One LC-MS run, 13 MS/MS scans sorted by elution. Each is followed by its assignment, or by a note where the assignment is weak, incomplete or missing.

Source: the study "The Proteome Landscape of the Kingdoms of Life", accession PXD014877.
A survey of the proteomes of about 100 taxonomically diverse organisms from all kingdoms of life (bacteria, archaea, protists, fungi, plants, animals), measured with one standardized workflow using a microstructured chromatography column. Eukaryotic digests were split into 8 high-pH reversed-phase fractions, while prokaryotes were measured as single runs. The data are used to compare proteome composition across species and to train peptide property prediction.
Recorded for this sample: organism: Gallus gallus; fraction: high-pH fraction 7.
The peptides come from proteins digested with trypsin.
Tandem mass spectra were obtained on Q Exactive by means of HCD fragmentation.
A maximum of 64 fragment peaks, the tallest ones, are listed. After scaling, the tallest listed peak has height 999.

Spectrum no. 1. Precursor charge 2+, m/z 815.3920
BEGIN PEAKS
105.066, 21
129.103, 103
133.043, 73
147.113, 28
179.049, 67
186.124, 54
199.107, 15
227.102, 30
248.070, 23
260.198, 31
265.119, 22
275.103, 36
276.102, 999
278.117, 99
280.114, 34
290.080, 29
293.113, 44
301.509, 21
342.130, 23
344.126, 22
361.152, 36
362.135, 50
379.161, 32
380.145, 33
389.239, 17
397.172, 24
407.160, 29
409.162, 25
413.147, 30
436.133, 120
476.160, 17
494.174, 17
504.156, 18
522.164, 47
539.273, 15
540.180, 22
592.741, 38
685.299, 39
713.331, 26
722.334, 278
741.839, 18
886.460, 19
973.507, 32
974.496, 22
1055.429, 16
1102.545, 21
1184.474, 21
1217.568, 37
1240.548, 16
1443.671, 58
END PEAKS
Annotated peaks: 147.11 (y1 +K), 260.20 (y2 +I), 389.24 (y3 +E), 886.46 (y8), 973.51 (y9 +S), 1102.55 (y10 +E), 1217.57 (y11 +D), 1443.67 (y13 +PE), 722.33 (y13^2), 186.12 (b2 +GK), 1240.55 (b12), 685.30 (b13^2 +E), 741.84 (b14^2 +I), 129.10 (y1-H2O), 713.33 (y13-H2O^2), 407.16 (b8-NH3^2), 342.13 (int. PED)
Putative peptide: GKPEDESSSSHVEIK via the M+1 peak - 0.99
Mods: none | Monoisotopic mass: 1627.7689 Da | Intensity explained: 28% | Bond coverage: 8 of 14 | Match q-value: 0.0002

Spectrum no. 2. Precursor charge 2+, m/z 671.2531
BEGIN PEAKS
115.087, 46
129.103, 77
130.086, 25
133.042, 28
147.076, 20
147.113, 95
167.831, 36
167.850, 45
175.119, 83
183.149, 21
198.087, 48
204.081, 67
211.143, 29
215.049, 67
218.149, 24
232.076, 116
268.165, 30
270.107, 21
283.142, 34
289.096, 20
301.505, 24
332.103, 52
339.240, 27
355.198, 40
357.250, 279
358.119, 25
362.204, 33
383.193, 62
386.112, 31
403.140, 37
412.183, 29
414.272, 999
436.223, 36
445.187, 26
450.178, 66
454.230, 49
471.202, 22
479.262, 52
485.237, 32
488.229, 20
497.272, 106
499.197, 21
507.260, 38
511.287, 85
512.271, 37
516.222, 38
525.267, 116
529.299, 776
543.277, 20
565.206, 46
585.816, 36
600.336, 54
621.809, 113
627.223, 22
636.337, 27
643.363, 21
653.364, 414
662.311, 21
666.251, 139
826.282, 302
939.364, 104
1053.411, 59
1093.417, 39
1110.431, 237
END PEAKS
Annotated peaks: 175.12 (y1 +R), 450.18 (y3 +C[Carbamidomethyl]D), 565.21 (y4 +D), 666.25 (y5 +T), 826.28 (y6 +C[Carbamidomethyl]), 939.36 (y7 +L), 1053.41 (y8 +N), 1110.43 (y9 +G), 232.08 (b2 +AC[Carbamidomethyl]), 289.10 (b3 +G), 403.14 (b4 +N), 516.22 (b5 +L), 627.22 (y10-NH3^2), 386.11 (b4-NH3), 499.20 (b5-NH3), 204.08 (a2), 488.23 (a5), 332.10 (int. C[Carbamidomethyl]GN), 445.19 (int. C[Carbamidomethyl]GNL), 133.04 (Imm-C(cam))
Putative peptide: AC[Carbamidomethyl]GNLC[Carbamidomethyl]TDC[Carbamidomethyl]DR - 0.99
Mods: carbamidomethylation on C2, carbamidomethylation on C6 and carbamidomethylation on C9 | Monoisotopic mass: 1340.4908 Da | Intensity explained: 26% | Bond coverage: 8 of 10 | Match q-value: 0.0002

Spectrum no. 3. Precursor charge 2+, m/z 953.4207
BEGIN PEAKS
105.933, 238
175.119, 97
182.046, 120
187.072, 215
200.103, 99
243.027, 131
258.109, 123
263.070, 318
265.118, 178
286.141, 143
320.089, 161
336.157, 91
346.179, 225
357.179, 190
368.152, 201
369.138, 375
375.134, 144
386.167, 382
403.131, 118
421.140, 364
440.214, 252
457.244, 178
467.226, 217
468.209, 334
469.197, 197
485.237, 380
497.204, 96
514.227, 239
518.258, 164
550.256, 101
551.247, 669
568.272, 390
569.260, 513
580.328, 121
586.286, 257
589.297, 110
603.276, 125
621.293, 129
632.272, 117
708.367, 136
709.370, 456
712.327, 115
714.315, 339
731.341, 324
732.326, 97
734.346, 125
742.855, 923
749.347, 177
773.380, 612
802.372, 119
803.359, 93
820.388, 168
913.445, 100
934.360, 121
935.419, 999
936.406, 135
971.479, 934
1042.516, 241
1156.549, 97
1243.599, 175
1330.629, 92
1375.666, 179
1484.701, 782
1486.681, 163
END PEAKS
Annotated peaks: 518.26 (y5), 589.30 (y6 +A), 773.38 (y8 +PS), 971.48 (y10 +PT), 1042.52 (y11 +A), 1156.55 (y12 +N), 1243.60 (y13 +S), 1330.63 (y14 +S), 1484.70 (y16 +PG), 742.86 (y16^2), 263.07 (b2 +DM[Oxidation]), 320.09 (b3 +G), 421.14 (b4 +T), 934.36 (b10), 734.35 (y16-NH3^2), 403.13 (b4-H2O), 286.14 (int. TPS), 357.18 (int. TPSA), 514.23 (int. PGSSNA)
Putative peptide: DM[Oxidation]GTPGSSNAPTPSAGNAEK via the M+1 peak - 0.99
Mods: oxidation on M2 | Monoisotopic mass: 1903.8218 Da | Intensity explained: 36% | Bond coverage: 11 of 19 | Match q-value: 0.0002

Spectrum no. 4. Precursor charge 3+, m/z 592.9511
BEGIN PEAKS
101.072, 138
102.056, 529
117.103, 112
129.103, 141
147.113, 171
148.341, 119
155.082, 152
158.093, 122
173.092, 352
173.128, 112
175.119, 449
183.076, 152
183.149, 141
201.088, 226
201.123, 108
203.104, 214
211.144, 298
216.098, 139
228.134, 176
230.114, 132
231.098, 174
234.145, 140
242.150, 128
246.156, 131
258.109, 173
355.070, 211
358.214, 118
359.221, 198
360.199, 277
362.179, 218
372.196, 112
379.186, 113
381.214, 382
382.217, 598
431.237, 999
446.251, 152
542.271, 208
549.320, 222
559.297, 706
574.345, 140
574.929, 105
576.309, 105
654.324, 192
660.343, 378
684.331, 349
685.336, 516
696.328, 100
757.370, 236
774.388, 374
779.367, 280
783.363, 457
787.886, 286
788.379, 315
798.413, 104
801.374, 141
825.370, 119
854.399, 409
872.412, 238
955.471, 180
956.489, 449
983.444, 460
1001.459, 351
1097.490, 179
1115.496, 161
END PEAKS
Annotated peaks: 175.12 (y1 +R), 246.16 (y2 +A), 360.20 (y3 +N), 431.24 (y4 +A), 559.30 (y5 +Q), 660.34 (y6 +T), 774.39 (y7 +N), 787.89 (y14^2), 201.09 (b2 +EA), 801.37 (b7), 872.41 (b8 +A), 1001.46 (b9 +E), 1115.50 (b10 +N), 158.09 (y1-NH3), 542.27 (y5-NH3), 379.19 (y7-NH3^2), 779.37 (y14-NH3^2), 183.08 (b2-H2O), 654.32 (b6-H2O), 783.36 (b7-H2O), 854.40 (b8-H2O), 983.44 (b9-H2O), 1097.49 (b10-H2O), 102.06 (a1), 173.09 (a2), 173.13 (int. SL-CO), 201.12 (int. SL), 216.10 (int. NT), 230.11 (int. TQ), 101.07 (Imm-Q)
Putative peptide: EASLRDEAENTQANAR via the M+2 peak - 0.99
Mods: none | Monoisotopic mass: 1773.8242 Da | Intensity explained: 55% | Bond coverage: 10 of 15 | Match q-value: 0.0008

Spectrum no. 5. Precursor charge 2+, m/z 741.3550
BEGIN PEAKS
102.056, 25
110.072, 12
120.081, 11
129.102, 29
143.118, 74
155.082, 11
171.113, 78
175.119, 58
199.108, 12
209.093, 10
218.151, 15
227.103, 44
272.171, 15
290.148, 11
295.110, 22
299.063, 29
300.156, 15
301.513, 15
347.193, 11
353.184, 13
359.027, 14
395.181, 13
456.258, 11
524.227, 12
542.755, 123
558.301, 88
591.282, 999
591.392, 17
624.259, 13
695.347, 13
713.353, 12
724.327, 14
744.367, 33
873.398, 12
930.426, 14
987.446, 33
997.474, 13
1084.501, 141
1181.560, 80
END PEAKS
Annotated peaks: 175.12 (y1 +R), 558.30 (y6), 744.37 (y8 +GE), 873.40 (y9 +E), 930.43 (y10 +G), 987.45 (y11 +G), 1084.50 (y12 +P), 542.76 (y12^2), 1181.56 (y13 +P), 591.28 (y13^2), 171.11 (b2 +GL), 300.16 (b3 +E), 143.12 (a2), 155.08 (int. PG), 199.11 (int. EP-CO), 209.09 (int. EP-H2O), 227.10 (int. EP), 102.06 (Imm-E)
Putative peptide: GLEPPGGEGEPAGSAR via the M+1 peak - 0.99
Mods: none | Monoisotopic mass: 1479.6954 Da | Intensity explained: 85% | Bond coverage: 9 of 15 | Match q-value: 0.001

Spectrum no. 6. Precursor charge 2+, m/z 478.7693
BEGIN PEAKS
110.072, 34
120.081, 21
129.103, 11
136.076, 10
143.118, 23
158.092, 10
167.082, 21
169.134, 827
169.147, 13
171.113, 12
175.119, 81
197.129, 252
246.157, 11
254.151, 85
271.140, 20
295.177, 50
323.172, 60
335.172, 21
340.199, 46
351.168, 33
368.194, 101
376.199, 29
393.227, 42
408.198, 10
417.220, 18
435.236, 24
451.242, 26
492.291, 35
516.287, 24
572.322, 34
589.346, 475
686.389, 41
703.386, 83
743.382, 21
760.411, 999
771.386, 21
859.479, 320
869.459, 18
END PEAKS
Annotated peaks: 175.12 (y1 +R), 246.16 (y2 +A), 393.23 (y3 +F), 492.29 (y4 +V), 589.35 (y5 +P), 295.18 (y5^2), 703.39 (y6 +N), 760.41 (y7 +G), 859.48 (y8 +V), 197.13 (b2 +PV), 254.15 (b3 +G), 368.19 (b4 +N), 158.09 (y1-NH3), 376.20 (y3-NH3), 572.32 (y5-NH3), 743.38 (y7-NH3), 351.17 (b4-NH3), 169.13 (a2), 340.20 (a4), 271.14 (int. VGN), 120.08 (Imm-F)
Putative peptide: PVGNPVFAR - 0.99
Mods: none | Monoisotopic mass: 955.5240 Da | Intensity explained: 90% | Bond coverage: 8 of 8 | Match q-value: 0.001

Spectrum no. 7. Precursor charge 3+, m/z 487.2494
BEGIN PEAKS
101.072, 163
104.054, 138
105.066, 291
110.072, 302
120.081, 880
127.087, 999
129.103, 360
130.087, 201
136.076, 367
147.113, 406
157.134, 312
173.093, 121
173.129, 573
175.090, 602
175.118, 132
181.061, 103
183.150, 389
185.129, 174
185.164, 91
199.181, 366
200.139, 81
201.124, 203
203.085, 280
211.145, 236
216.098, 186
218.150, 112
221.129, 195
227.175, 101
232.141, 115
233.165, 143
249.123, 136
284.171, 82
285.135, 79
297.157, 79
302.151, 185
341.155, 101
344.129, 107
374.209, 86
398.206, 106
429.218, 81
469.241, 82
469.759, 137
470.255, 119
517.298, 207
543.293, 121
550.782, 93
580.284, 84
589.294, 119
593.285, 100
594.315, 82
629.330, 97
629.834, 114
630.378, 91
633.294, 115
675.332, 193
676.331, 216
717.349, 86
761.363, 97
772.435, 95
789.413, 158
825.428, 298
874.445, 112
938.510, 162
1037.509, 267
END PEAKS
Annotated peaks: 147.11 (y1 +K), 218.15 (y2 +A), 825.43 (y7), 938.51 (y8 +L), 469.76 (y8^2), 543.29 (y9^2 +F), 629.33 (y11^2 +AT), 203.09 (b2 +AM), 129.10 (y1-H2O), 130.09 (y1-NH3), 200.14 (y2-H2O), 201.12 (y2-NH3), 175.09 (a2), 101.07 (Imm-Q), 104.05 (Imm-M), 110.07 (Imm-H), 120.08 (Imm-F), 629.83 (y11^2 13C)
Putative peptide: AMATFLGDH[Carbamidomethyl]IQAK - 0.65; else AMATFLGD[Carbamidomethyl]HIQAK - 0.05

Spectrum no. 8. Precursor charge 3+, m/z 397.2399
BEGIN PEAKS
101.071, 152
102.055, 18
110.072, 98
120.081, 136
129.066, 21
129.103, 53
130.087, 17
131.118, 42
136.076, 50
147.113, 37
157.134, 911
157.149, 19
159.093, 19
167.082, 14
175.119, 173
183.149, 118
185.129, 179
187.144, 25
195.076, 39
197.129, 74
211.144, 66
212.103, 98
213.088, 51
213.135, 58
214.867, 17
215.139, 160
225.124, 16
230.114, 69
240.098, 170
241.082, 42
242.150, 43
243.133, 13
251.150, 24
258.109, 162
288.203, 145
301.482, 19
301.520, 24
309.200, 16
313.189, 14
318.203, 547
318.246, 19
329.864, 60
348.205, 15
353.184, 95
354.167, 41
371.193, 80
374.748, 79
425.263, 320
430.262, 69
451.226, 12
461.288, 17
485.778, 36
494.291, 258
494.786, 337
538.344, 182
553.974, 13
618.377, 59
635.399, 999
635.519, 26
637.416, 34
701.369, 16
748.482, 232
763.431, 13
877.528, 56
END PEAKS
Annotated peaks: 175.12 (y1 +R), 288.20 (y2 +L), 425.26 (y3 +H), 213.14 (y3^2), 538.34 (y4 +L), 635.40 (y5 +P), 318.20 (y5^2), 748.48 (y6 +L), 374.75 (y6^2), 877.53 (y7 +E), 185.13 (b2 +AL), 313.19 (b3 +Q), 618.38 (y5-NH3), 430.26 (y7-H2O^2), 494.29 (y8-H2O^2), 494.79 (y8-NH3^2), 157.13 (a2), 183.15 (int. LP-CO), 211.14 (int. LP), 215.14 (int. EL-CO), 225.12 (int. EL-H2O), 230.11 (int. QE-CO), 240.10 (int. QE-H2O), 242.15 (int. LQ), 243.13 (int. EL), 251.15 (int. LH), 258.11 (int. QE), 348.21 (int. PLH), 353.18 (int. LQE-H2O), 371.19 (int. LQE), 461.29 (int. LPLH), 101.07 (Imm-Q), 102.06 (Imm-E), 110.07 (Imm-H)
Putative peptide: ALQELPLHLR - 0.99
Mods: none | Monoisotopic mass: 1188.6979 Da | Intensity explained: 85% | Bond coverage: 8 of 9 | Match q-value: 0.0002

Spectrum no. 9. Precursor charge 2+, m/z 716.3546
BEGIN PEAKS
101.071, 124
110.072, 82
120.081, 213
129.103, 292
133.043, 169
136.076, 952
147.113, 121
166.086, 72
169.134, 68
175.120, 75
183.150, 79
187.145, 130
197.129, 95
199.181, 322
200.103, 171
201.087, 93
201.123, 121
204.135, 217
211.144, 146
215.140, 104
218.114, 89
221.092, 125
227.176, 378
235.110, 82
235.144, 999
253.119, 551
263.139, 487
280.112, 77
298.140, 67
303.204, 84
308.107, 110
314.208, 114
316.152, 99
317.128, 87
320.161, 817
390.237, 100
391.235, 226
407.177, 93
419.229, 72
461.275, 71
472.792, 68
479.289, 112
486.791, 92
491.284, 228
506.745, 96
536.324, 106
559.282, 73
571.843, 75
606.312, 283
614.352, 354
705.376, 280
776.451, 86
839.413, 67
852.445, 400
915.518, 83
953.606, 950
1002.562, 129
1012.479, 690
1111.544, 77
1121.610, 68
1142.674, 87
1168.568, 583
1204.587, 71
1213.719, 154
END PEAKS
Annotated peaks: 147.11 (y1 +K), 204.14 (y2 +G), 303.20 (y3 +V), 390.24 (y4 +S), 491.28 (y5 +T), 606.31 (y6 +D), 705.38 (y7 +V), 852.45 (y8 +F), 1012.48 (y9 +C[Carbamidomethyl]), 506.75 (y9^2), 1111.54 (y10 +V), 1168.57 (y11 +G), 263.14 (b2 +VY), 320.16 (b3 +G), 419.23 (b4 +V), 129.10 (y1-H2O), 235.14 (a2), 391.24 (a4), 221.09 (int. YG), 280.11 (int. C[Carbamidomethyl]F-CO), 298.14 (int. VDT-H2O), 308.11 (int. C[Carbamidomethyl]F), 316.15 (int. VDT), 317.13 (int. GVC[Carbamidomethyl]), 407.18 (int. VC[Carbamidomethyl]F), 120.08 (Imm-F), 133.04 (Imm-C(cam)), 136.08 (Imm-Y)
Putative peptide: VYGVC[Carbamidomethyl]FVDTSVGK via the M+1 peak - 0.99
Mods: carbamidomethylation on C5 | Monoisotopic mass: 1429.6912 Da | Intensity explained: 59% | Bond coverage: 11 of 12 | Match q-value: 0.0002

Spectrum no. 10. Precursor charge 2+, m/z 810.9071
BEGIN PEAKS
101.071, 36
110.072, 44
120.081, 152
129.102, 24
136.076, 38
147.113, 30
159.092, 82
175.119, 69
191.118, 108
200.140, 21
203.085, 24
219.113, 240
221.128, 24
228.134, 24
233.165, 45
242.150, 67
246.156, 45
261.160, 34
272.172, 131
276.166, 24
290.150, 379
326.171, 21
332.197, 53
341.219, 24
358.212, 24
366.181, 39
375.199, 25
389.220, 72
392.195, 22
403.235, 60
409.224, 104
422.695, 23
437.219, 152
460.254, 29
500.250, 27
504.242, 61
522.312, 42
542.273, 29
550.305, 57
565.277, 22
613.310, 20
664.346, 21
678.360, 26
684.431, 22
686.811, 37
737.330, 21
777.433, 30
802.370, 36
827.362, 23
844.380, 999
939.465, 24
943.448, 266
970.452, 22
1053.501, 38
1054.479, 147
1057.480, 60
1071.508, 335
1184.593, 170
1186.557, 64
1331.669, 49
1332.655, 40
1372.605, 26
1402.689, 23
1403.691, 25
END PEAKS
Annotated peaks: 175.12 (y1 +R), 246.16 (y2 +A), 375.20 (y3 +E), 504.24 (y4 +E), 844.38 (y7 +PQD), 422.70 (y7^2), 943.45 (y8 +V), 1071.51 (y9 +Q), 1184.59 (y10 +I), 1331.67 (y11 +F), 1402.69 (y12 +A), 219.11 (b2 +AF), 290.15 (b3 +A), 437.22 (b4 +F), 550.31 (b5 +I), 678.36 (b6 +Q), 777.43 (b7 +V), 827.36 (y7-NH3), 1053.50 (y9-H2O), 1054.48 (y9-NH3), 191.12 (a2), 409.22 (a4), 522.31 (a5), 200.14 (int. QV-CO), 228.13 (int. QV), 233.17 (int. FI-CO), 242.15 (int. IQ), 261.16 (int. FI), 332.20 (int. AFI), 341.22 (int. IQV), 366.18 (int. FAF), 389.22 (int. FIQ), 460.25 (int. AFIQ), 101.07 (Imm-Q), 120.08 (Imm-F), 1403.69 (y12 13C)
Putative peptide: AFAFIQVPQDEEAR - 0.99
Mods: none | Monoisotopic mass: 1619.7944 Da | Intensity explained: 80% | Bond coverage: 10 of 13 | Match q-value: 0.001

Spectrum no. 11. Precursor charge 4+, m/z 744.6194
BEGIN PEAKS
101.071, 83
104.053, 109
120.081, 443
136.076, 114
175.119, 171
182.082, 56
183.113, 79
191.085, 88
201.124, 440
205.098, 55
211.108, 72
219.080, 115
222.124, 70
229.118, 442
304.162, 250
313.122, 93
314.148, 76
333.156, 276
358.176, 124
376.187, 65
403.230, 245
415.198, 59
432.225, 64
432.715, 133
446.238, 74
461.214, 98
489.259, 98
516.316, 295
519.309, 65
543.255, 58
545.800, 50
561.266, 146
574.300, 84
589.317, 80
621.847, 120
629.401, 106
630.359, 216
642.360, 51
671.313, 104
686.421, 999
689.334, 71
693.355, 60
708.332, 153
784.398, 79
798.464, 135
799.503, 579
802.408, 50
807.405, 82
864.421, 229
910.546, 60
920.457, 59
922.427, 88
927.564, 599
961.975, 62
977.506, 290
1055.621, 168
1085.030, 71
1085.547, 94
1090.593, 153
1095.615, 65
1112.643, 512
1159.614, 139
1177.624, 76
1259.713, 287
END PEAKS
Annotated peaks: 175.12 (y1 +R), 304.16 (y2 +E), 446.24 (y4 +AA), 561.27 (y5 +D), 708.33 (y6 +F), 807.41 (y7 +V), 922.43 (y8 +D), 376.19 (b3 +FID), 920.46 (b16^2), 1085.03 (b19^2 +TLD), 543.26 (y5-H2O), 358.18 (b3-H2O), 961.98 (b17-H2O^2), 101.07 (Imm-Q), 120.08 (Imm-F)
Putative peptide: FIDK[Carbamidomethyl]QGPQTIHFPSGETLDVFDAAER - 0.15; else [Carbamidomethyl]-FIDKQGPQTIHFPSGETLDVFDAAER - 0.10; else FIDKQGPQTIH[Carbamidomethyl]FPSGETLDVFDAAER - 0.10

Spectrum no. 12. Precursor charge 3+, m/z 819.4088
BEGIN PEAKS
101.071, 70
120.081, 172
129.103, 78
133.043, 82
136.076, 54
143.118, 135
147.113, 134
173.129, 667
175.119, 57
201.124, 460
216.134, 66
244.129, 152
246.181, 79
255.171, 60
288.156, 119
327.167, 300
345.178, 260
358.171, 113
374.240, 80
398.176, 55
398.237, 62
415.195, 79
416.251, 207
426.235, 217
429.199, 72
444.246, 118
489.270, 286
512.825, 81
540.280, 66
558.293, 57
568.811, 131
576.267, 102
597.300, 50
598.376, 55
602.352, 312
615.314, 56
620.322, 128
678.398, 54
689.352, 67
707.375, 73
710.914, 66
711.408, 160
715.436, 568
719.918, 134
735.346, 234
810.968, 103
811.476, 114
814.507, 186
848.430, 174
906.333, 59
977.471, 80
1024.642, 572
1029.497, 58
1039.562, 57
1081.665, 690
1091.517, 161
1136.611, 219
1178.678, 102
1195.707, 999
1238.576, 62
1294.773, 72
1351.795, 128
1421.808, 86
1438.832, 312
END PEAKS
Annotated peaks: 147.11 (y1 +K), 678.40 (y6), 1039.56 (y9 +PTY), 1136.61 (y10 +P), 568.81 (y10^2), 429.20 (b3 +[Carbamidomethyl]-IEE), 576.27 (b4 +F), 689.35 (b5 +L), 129.10 (y1-H2O), 1029.50 (b8-H2O), 143.12 (a1), 101.07 (Imm-Q), 120.08 (Imm-F), 133.04 (Imm-C(cam)), 136.08 (Imm-Y)
Putative peptide: [Carbamidomethyl]-IEEFLEQTLC[Carbamidomethyl]PPTYPHLSPK - 0.15; else IEE[Carbamidomethyl]FLEQTLC[Carbamidomethyl]PPTYPHLSPK - 0.10; else IE[Carbamidomethyl]EFLEQTLC[Carbamidomethyl]PPTYPHLSPK - 0.10

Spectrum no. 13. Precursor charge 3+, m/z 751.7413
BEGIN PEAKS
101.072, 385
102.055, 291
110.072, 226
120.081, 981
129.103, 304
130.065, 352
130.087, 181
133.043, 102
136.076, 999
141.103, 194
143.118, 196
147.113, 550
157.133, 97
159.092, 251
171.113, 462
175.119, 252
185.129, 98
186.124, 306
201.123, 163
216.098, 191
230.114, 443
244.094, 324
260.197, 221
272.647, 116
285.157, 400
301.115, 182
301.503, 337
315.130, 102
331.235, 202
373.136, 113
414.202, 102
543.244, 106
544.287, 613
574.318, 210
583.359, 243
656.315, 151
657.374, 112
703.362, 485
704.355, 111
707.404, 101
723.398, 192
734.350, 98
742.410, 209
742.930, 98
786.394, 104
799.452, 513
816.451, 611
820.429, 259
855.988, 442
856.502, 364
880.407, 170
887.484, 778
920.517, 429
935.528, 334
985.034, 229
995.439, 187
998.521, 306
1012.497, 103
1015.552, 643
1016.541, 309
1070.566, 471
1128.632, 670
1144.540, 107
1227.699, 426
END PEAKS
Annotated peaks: 147.11 (y1 +K), 260.20 (y2 +I), 331.24 (y3 +A), 574.32 (y5 +NE), 703.36 (y6 +E), 816.45 (y7 +L), 887.48 (y8 +A), 1015.55 (y9 +Q), 1128.63 (y10 +L), 1227.70 (y11 +V), 799.45 (y14^2 +NAK[Carbamidomethyl]), 855.99 (y15^2 +I), 920.52 (y16^2 +E), 985.03 (y17^2 +E), 1070.57 (y19^2 +GN), 171.11 (b2 +LG), 285.16 (b3 +N), 414.20 (b4 +E), 543.24 (b5 +E), 656.32 (b6 +I), 129.10 (y1-H2O), 130.09 (y1-NH3), 998.52 (y9-NH3), 143.12 (a2), 157.13 (int. AL-CO), 185.13 (int. AL), 216.10 (int. NE-CO), 244.09 (int. NE), 301.12 (int. GNE), 315.13 (int. NEA), 373.14 (int. NEE), 101.07 (Imm-Q), 102.06 (Imm-E)
Putative peptide: LGNEEINAK[Carbamidomethyl]VLQALENEAIK - 0.70